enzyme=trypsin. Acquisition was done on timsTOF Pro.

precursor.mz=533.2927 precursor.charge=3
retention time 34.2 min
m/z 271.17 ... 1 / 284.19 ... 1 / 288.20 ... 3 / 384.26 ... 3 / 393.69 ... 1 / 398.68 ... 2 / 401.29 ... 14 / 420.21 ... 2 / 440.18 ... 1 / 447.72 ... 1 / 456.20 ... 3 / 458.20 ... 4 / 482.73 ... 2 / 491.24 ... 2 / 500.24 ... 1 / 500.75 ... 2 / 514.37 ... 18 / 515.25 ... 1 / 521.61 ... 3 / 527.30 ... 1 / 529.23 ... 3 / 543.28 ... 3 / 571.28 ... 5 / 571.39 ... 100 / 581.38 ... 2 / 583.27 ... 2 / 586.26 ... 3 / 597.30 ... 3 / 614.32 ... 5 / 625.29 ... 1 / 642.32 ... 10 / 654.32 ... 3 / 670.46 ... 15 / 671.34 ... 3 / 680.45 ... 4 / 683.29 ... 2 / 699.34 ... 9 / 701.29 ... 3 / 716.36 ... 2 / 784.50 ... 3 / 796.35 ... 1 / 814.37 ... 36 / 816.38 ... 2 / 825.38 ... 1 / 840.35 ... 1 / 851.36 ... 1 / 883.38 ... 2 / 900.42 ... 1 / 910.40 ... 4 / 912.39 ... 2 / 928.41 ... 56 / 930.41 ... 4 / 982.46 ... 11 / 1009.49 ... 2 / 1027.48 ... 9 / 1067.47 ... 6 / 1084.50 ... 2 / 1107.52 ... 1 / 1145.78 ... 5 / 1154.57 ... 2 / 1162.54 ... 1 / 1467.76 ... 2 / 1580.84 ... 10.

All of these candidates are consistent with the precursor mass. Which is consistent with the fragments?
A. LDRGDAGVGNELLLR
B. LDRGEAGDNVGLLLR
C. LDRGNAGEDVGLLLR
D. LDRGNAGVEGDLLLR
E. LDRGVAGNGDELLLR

(B)
Totals of matched b and y ions: 4 for A, 13 for B, 8 for C, 4 for D and 4 for E.

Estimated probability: 99%
Ions assigned: 288.20 y(2) | 401.29 y(3) | 514.37 y(4) | 571.39 y(5) | 670.46 y(6) | 784.50 y(7) | 571.28 b(5) | 642.32 b(6) | 699.34 b(7) | 814.37 b(8) | 928.41 b(9) | 1027.48 b(10) | 1084.50 b(11) | 384.26 y(3)-NH3 | 1467.76 y(14)-NH3 | 625.29 b(6)-NH3 | 796.35 b(8)-H2O | 398.68 b(8)-H2O++ | 910.40 b(9)-H2O | 1009.49 b(10)-H2O | 1067.47 b(11)-NH3 | 900.42 a(9) | 527.30 precursor-H2O+++ | 458.20 DRGE internal